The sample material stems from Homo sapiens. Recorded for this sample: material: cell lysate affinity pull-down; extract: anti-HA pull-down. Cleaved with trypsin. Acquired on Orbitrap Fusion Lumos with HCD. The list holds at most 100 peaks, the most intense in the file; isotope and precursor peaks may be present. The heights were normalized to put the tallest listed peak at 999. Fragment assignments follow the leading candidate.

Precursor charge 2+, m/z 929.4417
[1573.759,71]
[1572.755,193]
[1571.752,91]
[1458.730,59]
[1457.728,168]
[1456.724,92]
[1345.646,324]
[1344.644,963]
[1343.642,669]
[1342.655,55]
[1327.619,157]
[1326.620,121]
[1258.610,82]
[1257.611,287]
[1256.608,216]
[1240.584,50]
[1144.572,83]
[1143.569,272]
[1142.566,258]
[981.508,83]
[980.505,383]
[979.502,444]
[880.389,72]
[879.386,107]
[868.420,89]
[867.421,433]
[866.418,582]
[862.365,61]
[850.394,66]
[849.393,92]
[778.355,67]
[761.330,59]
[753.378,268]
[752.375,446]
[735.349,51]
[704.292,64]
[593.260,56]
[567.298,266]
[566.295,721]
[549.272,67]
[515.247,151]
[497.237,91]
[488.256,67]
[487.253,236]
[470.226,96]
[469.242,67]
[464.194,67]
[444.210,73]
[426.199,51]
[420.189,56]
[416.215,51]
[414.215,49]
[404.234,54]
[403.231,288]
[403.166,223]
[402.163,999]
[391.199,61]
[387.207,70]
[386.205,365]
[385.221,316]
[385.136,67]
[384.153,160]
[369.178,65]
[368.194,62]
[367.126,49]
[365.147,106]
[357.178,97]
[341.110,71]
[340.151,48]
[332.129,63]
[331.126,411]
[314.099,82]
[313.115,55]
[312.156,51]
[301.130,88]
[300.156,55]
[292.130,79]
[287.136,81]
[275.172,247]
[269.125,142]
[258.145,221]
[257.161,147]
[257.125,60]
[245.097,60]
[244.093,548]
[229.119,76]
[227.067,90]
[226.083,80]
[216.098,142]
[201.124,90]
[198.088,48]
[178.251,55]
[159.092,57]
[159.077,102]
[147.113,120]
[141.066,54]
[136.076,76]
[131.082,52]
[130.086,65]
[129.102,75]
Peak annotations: 129.102 is y1-H2O+ | 130.086 is y1-NH3+ | 131.082 is a2+ | 136.076 is imm(Y) | 141.066 is b2-H2O+ | 147.113 is y1+ | 159.077 is b2+ | 159.092 is imm(W) | 198.088 is int(SQ-H2O) | 201.124 is int(IS) | 216.098 is int(SQ) | 229.119 is int(DI) | 244.093 is int(QD) | 245.097 is int(QD) 13C | 257.125 is int(QQ) | 257.161 is y2-H2O+ | 258.145 is y2-NH3+ | 269.125 is b3-H2O+ | 275.172 is y2+ | 287.136 is b3+ | 292.130 is int(YQ) | 301.130 is int(NW) | 313.115 is int(SQD-H2O) | 331.126 is int(SQD) | 332.129 is int(SQD) 13C | 357.178 is int(QDI) | 365.147 is int(SNY) | 384.153 is b4-H2O+ | 385.136 is b4-NH3+ | 385.221 is y3-H2O+ | 386.205 is y3-NH3+ | 387.207 is y3-NH3+ 13C | 391.199 is int(NYL) | 402.163 is b4+ | 403.166 is b4+ 13C | 403.231 is y3+ | 404.234 is y3+ 13C | 414.215 is int(LNW) | 420.189 is int(YQQ) | 444.210 is int(SQDI) | 464.194 is int(NWY) | 487.253 is a5+ | 488.256 is a5+ 13C | 497.237 is b5-H2O+ | 515.247 is b5+ | 549.272 is y4-NH3+ | 566.295 is y4+ | 567.298 is y4+ 13C | 735.349 is y5-NH3+ | 752.375 is y5+ | 753.378 is y5+ 13C | 849.393 is y6-NH3+ | 850.394 is y6-NH3+ 13C | 862.365 is b8-NH3+ | 866.418 is y6+ | 867.421 is y6+ 13C | 868.420 is y6+ 13C2 | 879.386 is b8+ | 880.389 is b8+ 13C | 979.502 is y7+ | 980.505 is y7+ 13C | 981.508 is y7+ 13C2 | 1142.566 is y8+ | 1143.569 is y8+ 13C | 1144.572 is y8+ 13C2 | 1256.608 is y9+ | 1257.611 is y9+ 13C | 1258.610 is y9+ 13C2 | 1326.620 is y10-NH3+ | 1327.619 is y10-NH3+ 13C | 1343.642 is y10+ | 1344.644 is y10+ 13C | 1345.646 is y10+ 13C2 | 1456.724 is y11+ | 1571.752 is y12+
Candidate: ASQDISNYLNWYQQK
Match confidence: confident, 99%
PTMs: none
Chemical formula: C83H120N22O27
Explained intensity: 89%
Backbone bonds with an ion: 13 of 14
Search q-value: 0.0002
Source protein: Immunoglobulin kappa variable 1-33 (IGKV1-33, P01594)
Organism: Homo sapiens
Residues the ladder does not order: A1-S2